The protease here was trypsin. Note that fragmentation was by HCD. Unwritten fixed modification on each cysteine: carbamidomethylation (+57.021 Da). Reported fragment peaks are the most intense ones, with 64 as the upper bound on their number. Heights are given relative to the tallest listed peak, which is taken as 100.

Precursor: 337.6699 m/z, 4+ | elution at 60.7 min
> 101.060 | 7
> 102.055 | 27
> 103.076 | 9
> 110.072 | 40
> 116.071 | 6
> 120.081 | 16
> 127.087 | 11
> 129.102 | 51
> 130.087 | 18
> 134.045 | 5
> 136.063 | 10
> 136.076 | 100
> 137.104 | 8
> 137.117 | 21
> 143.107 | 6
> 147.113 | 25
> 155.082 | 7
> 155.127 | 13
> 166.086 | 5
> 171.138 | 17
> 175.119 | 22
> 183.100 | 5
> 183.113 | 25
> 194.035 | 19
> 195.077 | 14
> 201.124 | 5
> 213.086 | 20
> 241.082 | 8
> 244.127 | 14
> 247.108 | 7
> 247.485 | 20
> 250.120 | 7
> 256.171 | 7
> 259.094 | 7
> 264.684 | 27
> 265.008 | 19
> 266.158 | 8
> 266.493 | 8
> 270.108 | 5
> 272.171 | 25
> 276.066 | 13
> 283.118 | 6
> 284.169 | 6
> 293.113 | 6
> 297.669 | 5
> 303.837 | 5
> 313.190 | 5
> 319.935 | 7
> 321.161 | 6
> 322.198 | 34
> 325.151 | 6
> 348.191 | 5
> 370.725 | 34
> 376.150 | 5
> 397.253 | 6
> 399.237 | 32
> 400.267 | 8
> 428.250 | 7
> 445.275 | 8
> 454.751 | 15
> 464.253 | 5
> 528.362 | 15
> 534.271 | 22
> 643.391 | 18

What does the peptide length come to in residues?
11 residues.

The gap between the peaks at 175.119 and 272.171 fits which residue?
The gap is 97.052, which matches proline (P), residue mass 97.053.

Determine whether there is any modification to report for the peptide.
Yes, modified as follows: deamidation on N7.

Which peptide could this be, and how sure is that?
EEYEGPN(deam)KKPR, confident, 99%

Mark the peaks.
102.055 = a1, 127.087 = int GP-CO, 136.076 = imm(Y), 155.082 = int GP, 175.119 = y1, 213.086 = int PN(deam), 241.082 = b2-H2O, 247.485 = y6+++, 256.171 = y4-NH3++, 259.094 = b2, 264.684 = y4++, 266.493 = y7+++, 270.108 = int GPN(deam), 272.171 = y2, 293.113 = int EY, 322.198 = y5++, 370.725 = y6++, 399.237 = y7++, 400.267 = y3, 454.751 = y8-H2O++, 528.362 = y4, 643.391 = y5

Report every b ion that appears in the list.
b2.

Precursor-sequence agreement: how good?
With a calculated m/z of 337.6689, the error comes to +2.9 ppm.

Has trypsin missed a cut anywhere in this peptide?
1, on the C-terminal side of K8.